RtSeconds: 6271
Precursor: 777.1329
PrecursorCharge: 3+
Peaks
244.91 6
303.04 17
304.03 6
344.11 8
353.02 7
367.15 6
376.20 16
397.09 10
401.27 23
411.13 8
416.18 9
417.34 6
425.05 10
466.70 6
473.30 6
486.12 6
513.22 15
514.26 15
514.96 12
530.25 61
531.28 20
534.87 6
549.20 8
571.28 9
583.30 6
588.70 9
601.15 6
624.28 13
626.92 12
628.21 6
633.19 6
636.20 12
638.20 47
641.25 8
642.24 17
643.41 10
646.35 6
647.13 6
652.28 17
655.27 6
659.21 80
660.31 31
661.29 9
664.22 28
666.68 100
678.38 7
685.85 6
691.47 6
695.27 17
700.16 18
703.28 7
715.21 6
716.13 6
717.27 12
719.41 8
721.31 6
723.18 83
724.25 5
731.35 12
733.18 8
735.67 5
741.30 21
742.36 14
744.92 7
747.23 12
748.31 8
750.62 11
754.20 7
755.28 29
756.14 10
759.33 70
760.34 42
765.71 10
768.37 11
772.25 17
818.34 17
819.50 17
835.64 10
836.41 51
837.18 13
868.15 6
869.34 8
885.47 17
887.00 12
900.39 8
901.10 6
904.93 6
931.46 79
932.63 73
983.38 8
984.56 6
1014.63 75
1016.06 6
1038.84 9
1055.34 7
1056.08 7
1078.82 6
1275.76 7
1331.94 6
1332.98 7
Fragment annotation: y(2) 303.04, y(3) 416.18, y(4) 530.25, y(5) 659.21, y(6) 772.25, y(7) 885.47, b(4) 655.27, b(5) 818.34, b(6) 931.46, b(10)++ 666.68, b(11)++ 723.18, b(13)++ 836.41, b(14)++ 900.39, y(5)-H2O 641.25, y(6)-NH3 755.28, a(3) 514.26, b(9)++ or b(4)-NH3 638.20, y(5)-NH3 or y(11)-H2O++ 642.24, y(4) iso1 531.28, y(5) iso1 660.31, y(6)-NH3 iso1 756.14
Potential peptides:
* [TMT6plex]-IAQLYLPFVGLLLENIQR [99%]
PTMs: a TMT 6/10/11-plex tag on the N-terminus; Chemical formula: C108[13C]4H182N25[15N]O27; Precursor mass error: -0.2 ppm; Share of listed intensity explained: 43%; Backbone bonds with an ion: 10 of 17; Protein match: Dedicator of cytokinesis protein 11 (DOCK11, Q5JSL3); Residues: 1163-1180; Taxon: Homo sapiens; Order taken from the database: I1-L4, P7-G10, Q17-R18

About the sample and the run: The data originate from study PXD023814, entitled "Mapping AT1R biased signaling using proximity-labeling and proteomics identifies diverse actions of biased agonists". organism=Homo sapiens. Recorded for this sample: material: cells (streptavidin-enriched proximity-labeled proteins); genotype: doxycycline-inducible AT1R-APEX overexpression; extract: biotin-streptavidin enrichment; method: TMT multiplexed labeling, Orbitrap. The protein sample was treated with trypsin for digestion. Fragmentation type: CID. Fragment masses are of low resolution, good to about 0.5 m/z.